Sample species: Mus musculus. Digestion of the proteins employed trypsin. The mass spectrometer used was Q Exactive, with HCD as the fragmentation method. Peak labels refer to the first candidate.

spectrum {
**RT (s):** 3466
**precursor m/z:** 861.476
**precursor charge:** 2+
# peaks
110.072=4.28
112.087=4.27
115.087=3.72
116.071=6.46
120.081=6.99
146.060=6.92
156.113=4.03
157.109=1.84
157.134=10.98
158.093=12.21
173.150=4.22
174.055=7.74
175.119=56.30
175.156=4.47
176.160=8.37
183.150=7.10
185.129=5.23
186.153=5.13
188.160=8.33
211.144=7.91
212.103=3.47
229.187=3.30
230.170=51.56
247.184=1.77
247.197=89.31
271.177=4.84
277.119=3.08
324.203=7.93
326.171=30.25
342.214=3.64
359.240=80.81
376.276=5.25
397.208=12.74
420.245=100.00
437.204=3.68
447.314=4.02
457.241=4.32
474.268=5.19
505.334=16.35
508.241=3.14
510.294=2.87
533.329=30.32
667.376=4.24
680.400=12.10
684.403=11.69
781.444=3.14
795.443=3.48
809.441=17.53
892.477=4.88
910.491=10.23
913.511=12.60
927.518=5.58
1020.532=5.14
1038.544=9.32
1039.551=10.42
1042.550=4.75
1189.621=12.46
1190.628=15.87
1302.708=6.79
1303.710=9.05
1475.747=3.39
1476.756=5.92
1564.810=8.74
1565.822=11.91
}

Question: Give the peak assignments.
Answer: 175.119 y1+ +R | 359.240 y3+ +AI | 474.268 y4+ +D | 684.403 y6+ +PL | 913.511 y8+ +TQ | 1042.550 y9+ +E | 1189.621 y10+ +F | 1302.708 y11+ +I | 420.245 b1+ +[TMT6plex]-W[Trp->Kynurenin] | 533.329 b2+ +I | 680.400 b3+ +F | 809.441 b4+ +E | 910.491 b5+ +T | 1038.544 b6+ +Q | 157.109 y1-H2O+ | 158.093 y1-NH3+ | 271.177 y2-NH3+ | 342.214 y3-NH3+ | 457.241 y4-NH3+ | 667.376 y6-NH3+ | 795.443 y7-NH3+ | 892.477 b5-H2O+ | 1020.532 b6-H2O+ | 505.334 a2+ | 781.444 a4+ | 157.134 int. AI-CO | 183.150 int. PL-CO | 185.129 int. AI | 211.144 int. PL | 277.119 int. FE | 326.171 int. PLD | 397.208 int. PLDA | 510.294 int. PLDAI | 112.087 imm. R-NH3 | 120.081 imm. F | 230.170 whole tag | 1039.551 b6+ isotope | 1190.628 y10+ isotope | 1303.710 y11+ isotope

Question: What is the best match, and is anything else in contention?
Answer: [TMT6plex]-W[Trp->Kynurenin]IFETQPLDAIR - strong, 90%